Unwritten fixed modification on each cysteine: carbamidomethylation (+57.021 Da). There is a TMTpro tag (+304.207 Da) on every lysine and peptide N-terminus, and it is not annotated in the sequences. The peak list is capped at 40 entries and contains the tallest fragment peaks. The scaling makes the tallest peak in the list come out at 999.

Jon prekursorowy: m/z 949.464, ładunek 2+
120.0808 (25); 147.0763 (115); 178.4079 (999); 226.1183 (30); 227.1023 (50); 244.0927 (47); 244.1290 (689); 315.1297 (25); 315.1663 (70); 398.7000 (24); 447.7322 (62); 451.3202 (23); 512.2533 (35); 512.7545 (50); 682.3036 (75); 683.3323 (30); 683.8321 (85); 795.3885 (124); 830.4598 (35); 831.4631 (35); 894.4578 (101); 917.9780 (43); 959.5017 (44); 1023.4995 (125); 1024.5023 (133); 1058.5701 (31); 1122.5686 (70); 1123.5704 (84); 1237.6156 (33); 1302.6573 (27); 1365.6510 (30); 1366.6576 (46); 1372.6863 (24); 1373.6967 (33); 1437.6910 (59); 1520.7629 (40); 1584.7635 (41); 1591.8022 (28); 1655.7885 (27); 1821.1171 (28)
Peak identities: 147.0763 (y1), 244.1290 (y2), 315.1663 (y3), 682.3036 (b3), 795.3885 (b4), 894.4578 (b5), 1023.4995 (b6), 1122.5686 (b7), 1365.6510 (b9), 226.1183 (y2-H2O), 227.1023 (y2-NH3), 830.4598 (b5-CH4SO), 959.5017 (b6-CH4SO), 1058.5701 (b7-CH4SO), 1372.6863 (b10-CH4SO), 244.0927 (internal NE), 315.1297 (internal NEA), 120.0808 (imm(F)), 831.4631 (b5-CH4SO isotope), 1024.5023 (b6 isotope), 1123.5704 (b7 isotope), 1366.6576 (b9 isotope), 1373.6967 (b10-CH4SO isotope)
Assignment: DM[Oxidation]DLVEVNEAFAPQ, 0.99
Molecular formula: C76[13C]7H129N17[15N]2O29S
Calculated mass: 1896.9100 Da
Protein: 3-ketoacyl-CoA thiolase, mitochondrial (ACAA2, P42765)
Position in protein: 313-326
Stretches of unproven order: D1-D3, N8-E9, A10-F11

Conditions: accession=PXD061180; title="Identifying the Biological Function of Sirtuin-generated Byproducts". This one is from Homo sapiens. HCT116 NP-40 lysates treated 30 min with 1 mM metabolite or water, heated 48-58 °C, soluble fraction pooled, SP3 trypsin/LysC digestion, TMTpro labelling, basic RP fractionation (12 fractions), nanoLC-MS/MS on Orbitrap Fusion Lumos, HCD MS2. Proteins were digested with trypsin. The spectra come from Orbitrap Fusion Lumos, and fragmentation was by HCD.